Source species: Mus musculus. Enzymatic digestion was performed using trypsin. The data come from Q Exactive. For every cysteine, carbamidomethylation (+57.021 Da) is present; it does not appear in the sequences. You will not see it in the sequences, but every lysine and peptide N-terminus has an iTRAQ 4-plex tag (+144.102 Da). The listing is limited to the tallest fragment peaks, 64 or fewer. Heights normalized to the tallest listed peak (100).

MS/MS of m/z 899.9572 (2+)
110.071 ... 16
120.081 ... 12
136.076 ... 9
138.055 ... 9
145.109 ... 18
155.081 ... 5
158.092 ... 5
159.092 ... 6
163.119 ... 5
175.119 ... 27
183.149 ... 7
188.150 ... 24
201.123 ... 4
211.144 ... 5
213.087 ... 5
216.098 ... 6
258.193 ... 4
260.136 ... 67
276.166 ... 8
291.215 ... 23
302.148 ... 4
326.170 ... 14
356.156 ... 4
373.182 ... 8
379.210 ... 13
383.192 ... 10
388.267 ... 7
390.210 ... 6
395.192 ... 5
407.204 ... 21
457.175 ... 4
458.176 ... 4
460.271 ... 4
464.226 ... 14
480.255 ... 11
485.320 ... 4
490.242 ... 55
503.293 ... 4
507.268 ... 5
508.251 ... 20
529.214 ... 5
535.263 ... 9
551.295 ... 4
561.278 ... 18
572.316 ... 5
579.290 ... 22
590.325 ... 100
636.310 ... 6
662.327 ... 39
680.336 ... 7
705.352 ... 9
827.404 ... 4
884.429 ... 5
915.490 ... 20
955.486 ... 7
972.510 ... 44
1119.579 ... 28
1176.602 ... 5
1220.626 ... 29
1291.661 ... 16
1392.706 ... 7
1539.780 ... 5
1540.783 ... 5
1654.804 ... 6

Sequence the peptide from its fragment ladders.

Precursor m/z 899.9572 at 2+ works out to 1797.900 Da neutral mass.

y-ion series, C-terminus onward, starting at 19.018 (water plus a proton):
y1 175.119: +156.101 = R
y2 276.166: +101.047 = T
y3 390.210: +114.044 = N
y4 503.293: +113.083 = L/I
y5 590.325: +87.032 = S
y6 705.352: +115.027 = D
y8 915.490: +210.138 = perhaps L/I + P (order unknown)
y9 972.510: +57.020 = G
y10 1119.579: +147.069 = F
y11 1220.626: +101.047 = T
y12 1291.661: +71.035 = A
y13 1392.706: +101.045 = T
y14 1539.780: +147.074 = F
Taking the last y ion from MH+ leaves 259.13 = D with the terminal +144.10

Start at 1.007 (a proton) and follow the b series from the N-terminus:
b1 260.136: +259.129 = D with the terminal +144.10
b2 407.204: +147.068 = F
b3 508.251: +101.047 = T
b4 579.290: +71.039 = A
b5 680.336: +101.046 = T
b6 827.404: +147.068 = F
b7 884.429: +57.025 = G

Partial sequence: DFTATFG{210.138}DSLNTR. L is written for L/I.

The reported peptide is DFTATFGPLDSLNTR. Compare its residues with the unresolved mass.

- PL: calculated 210.137, observed 210.138
Whole peptide: calculated 1797.902 Da, measured 1797.900.

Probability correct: 0.99
Fragment matches:
mz,ion
120.081,immonium F
145.109,intact tag
155.081,int GP
158.092,y1-17
175.119,y1
183.149,int PL-28
201.123,int SL
211.144,int PL
216.098,int NT
260.136,b1
276.166,y2
302.148,int FGP
326.170,int PLD
373.182,y3-17
379.210,a2
383.192,int GPLD
390.210,y3
407.204,b2
480.255,a3
490.242,b3-18
503.293,y4
508.251,b3
551.295,a4
561.278,b4-18
572.316,y5-18
579.290,b4
590.325,y5
662.327,b5-18
680.336,b5
705.352,y6
827.404,b6
884.429,b7
915.490,y8
955.486,y9-17
972.510,y9
1119.579,y10
1220.626,y11
1291.661,y12
1392.706,y13
1539.780,y14
1540.783,y14 isotope